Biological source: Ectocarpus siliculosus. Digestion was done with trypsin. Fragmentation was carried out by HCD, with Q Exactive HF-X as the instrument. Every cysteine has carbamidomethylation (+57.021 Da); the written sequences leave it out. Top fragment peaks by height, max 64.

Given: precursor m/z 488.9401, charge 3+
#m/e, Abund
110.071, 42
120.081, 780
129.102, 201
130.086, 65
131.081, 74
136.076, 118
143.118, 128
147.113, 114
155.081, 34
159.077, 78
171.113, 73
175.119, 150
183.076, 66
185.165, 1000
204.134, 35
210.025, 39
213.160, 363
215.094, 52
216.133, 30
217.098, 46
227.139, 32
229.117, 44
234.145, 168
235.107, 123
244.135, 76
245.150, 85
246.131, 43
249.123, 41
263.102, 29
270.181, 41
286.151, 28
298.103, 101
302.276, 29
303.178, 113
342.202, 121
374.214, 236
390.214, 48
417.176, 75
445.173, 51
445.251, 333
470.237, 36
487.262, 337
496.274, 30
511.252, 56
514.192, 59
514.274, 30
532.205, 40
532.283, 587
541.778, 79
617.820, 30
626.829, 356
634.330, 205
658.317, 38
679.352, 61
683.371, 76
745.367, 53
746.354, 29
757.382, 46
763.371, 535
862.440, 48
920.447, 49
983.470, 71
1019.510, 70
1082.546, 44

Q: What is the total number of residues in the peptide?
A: 13 amino acid residues.

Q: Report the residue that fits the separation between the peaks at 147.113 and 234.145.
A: Observed difference: 87.032. Matching residue: serine (S). Residue mass: 87.032.

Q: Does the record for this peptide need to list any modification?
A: No modification to report.

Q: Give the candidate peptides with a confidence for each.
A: VIGIVSERDYVSK, confident

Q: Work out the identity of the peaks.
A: {"129.10": "y(1)-H2O", "130.09": "y(1)-NH3", "136.08": "imm. Y", "147.11": "y(1)", "185.17": "a(2)", "213.16": "b(2)", "216.13": "y(2)-H2O", "234.15": "y(2)", "270.18": "b(3)", "496.27": "y(4)", "541.78": "y(9)^2", "617.82": "y(11)-H2O^2", "626.83": "y(11)^2", "683.37": "y(12)^2", "983.47": "y(8)", "1082.55": "y(9)"}

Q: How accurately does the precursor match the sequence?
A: The calculated m/z is 488.9401, so the error is +0.1 ppm.